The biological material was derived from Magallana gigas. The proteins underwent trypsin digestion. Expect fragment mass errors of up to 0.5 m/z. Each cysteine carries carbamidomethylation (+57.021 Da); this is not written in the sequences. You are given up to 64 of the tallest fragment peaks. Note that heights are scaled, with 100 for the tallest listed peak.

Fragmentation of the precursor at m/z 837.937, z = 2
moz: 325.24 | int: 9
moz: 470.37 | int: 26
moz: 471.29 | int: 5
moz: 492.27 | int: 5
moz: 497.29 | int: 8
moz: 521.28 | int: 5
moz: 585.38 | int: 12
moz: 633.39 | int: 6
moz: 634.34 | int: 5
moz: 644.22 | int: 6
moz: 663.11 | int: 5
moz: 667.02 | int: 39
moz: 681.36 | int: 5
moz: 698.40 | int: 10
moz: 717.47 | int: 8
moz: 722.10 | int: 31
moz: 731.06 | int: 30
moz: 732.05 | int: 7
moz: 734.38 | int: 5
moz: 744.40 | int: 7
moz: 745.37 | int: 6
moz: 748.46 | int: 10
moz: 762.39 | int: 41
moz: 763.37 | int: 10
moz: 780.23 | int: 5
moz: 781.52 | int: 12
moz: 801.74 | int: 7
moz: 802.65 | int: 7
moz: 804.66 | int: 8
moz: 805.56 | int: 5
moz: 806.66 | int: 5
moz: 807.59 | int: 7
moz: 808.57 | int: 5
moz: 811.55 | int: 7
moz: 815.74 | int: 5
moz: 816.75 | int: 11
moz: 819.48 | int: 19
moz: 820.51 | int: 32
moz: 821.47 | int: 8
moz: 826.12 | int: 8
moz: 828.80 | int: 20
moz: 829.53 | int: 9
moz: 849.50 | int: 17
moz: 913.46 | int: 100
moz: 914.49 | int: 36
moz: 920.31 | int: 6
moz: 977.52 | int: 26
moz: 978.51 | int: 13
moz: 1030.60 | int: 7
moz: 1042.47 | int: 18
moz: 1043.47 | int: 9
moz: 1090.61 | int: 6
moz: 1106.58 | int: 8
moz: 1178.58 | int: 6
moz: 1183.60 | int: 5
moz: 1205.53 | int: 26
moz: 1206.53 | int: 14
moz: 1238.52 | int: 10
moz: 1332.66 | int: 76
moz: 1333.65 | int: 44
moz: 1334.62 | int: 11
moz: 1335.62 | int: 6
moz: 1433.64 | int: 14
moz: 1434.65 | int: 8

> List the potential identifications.
#1 ITQPEEGATYDPLLK	0.99

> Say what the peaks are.
y4 at 470.37, y5 at 585.38, y6 at 748.46, y7 at 849.50, y9 at 977.52, y10 at 1106.58, y12 at 1332.66, y12++ at 667.02, y13++ at 731.06, y14++ at 781.52, b6 at 698.40, b10 at 1090.61, b11 at 1205.53, y13-H2O++ at 722.10, b3-H2O at 325.24, b6-NH3 at 681.36, p-H2O++ at 828.80, y4 isotope at 471.29, y9 isotope at 978.51, b11 isotope at 1206.53, y12 isotope at 1333.65

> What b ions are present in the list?
b6, b10 and b11.